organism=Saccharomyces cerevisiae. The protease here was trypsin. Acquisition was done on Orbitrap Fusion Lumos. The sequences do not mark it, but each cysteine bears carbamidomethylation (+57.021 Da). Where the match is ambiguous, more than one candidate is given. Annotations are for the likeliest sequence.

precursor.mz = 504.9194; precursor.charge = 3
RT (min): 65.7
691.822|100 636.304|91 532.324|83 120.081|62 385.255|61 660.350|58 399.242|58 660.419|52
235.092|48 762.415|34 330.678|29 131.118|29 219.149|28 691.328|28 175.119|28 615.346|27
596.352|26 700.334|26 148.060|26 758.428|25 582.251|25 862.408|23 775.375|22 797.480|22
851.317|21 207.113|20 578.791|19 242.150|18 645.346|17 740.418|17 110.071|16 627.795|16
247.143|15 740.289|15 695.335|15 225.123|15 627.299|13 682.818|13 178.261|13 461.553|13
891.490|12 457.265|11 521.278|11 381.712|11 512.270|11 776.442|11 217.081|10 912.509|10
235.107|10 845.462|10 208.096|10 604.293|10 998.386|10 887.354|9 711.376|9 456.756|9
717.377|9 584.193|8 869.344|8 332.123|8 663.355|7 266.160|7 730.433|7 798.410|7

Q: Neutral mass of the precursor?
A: Take the m/z, subtract 1.00728, multiply what remains by 3, and you get 1511.736 Da.

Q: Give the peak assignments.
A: Imm-H (110.071), Imm-F (120.081), y1+ (175.119), b2-NH3+ (225.123), b2+ (242.150), HK internal (266.160), y3+ (385.255), y6++ (399.242), y7++ (456.756), y8-H2O++ (512.270), y8++ (521.278), y4+ (532.324), y9++ (578.791), y10-H2O++ (627.299), y10-NH3++ (627.795), y10++ (636.304), y5+ (660.419), y11-H2O++ (691.328), y11-NH3++ (691.822), y11++ (700.334), y6+ (797.480), y7+ (912.509)

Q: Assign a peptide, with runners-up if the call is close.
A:
- LQDDEDHKFPIR (very high)

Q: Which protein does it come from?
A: Condensin complex subunit 2 (BRN1, P38170), residues 621 to 632.

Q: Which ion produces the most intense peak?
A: The peak at m/z 691.822 belongs to y11-NH3++, i.e. the last 11 residues (QDDEDHKFPIR), charge 2+ after loss of ammonia.